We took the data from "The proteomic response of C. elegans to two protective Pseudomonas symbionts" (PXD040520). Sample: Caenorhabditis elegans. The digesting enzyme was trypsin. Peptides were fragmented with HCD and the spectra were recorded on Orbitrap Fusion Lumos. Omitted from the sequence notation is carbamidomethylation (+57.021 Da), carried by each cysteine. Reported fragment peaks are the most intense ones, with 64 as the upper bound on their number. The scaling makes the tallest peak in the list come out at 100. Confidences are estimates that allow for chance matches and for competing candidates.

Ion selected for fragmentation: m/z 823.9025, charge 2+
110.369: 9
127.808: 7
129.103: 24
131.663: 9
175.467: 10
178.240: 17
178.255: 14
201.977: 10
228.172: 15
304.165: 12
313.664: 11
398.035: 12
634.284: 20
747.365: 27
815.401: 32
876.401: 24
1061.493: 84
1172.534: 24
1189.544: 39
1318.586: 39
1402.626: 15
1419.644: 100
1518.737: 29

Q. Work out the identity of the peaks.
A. 304.165 y2; 634.284 y5; 747.365 y6; 876.401 y7; 1061.493 y9; 1189.544 y10; 1318.586 y11; 1419.644 y12; 228.172 b2; 1172.534 y10-NH3; 1402.626 y12-NH3; 815.401 p-NH3++

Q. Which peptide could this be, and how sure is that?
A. KVTEQGQELSNEER
Confidence: very strong, 99%